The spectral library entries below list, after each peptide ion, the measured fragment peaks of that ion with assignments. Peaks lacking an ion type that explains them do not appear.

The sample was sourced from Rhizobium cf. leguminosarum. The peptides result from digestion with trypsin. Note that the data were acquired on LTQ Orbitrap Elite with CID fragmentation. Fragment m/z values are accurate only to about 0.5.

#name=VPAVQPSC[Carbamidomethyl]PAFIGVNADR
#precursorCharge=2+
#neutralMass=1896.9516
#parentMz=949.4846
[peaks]
#1 367.02/4 b4
#2 467.11/4 a5
#3 475.02/4 y4
#4 495.09/16 b5
#5 496.11/5 b5+i
#6 631.17/16 y6
#7 632.11/4 y6+i
#8 702.18/9 y13(2+)
#9 744.26/7 y7
#10 757.27/8 y14-H2O(2+)
#11 839.22/5 b8
#12 891.43/5 y8
#13 900.26/15 y17(2+)
#14 1059.40/22 y10
#15 1060.44/14 y10+i
#16 1202.53/12 y11-NH3
#17 1219.52/5 y11
#18 1267.62/6 b12
#19 1268.53/4 b12+i
#20 1386.47/10 y13-NH3
#21 1403.55/100 y13
#22 1404.54/64 y13+i
#23 1514.58/7 y14-NH3
#24 1515.58/5 y14-NH3+i
#25 1531.64/11 y14
#26 1532.71/12 y14+i
ID confidence: 99%

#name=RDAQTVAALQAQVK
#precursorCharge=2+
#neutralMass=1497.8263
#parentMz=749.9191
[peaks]
#1 356.03/8 y3-H2O
#2 445.14/20 y4
#3 463.82/14 b9(2+)
#4 471.08/11 b4
#5 555.22/8 y5-H2O or b5-NH3
#6 556.21/10 y5-NH3
#7 563.18/28 b11(2+)
#8 572.12/7 b5
#9 573.33/14 y5
#10 627.26/16 b12(2+)
#11 653.12/7 b6-H2O
#12 671.20/26 b6
#13 676.83/21 b13(2+)
#14 686.28/100 y6
#15 687.27/10 y6+i
#16 742.19/30 b7
#17 813.34/66 b8
#18 814.35/23 b8+i
#19 828.36/21 y8
#20 898.39/9 a9
#21 926.44/54 b9
#22 927.44/29 y9
#23 1026.45/16 a10
#24 1028.61/6 y10
#25 1054.53/44 b10
#26 1055.53/20 b10+i
#27 1097.47/8 a11
#28 1125.54/32 b11
#29 1126.41/16 b11+i
#30 1227.55/13 y12
#31 1253.58/44 b12
#32 1254.64/31 b12+i
#33 1352.67/28 b13
#34 1353.51/15 b13+i
ID confidence: 99%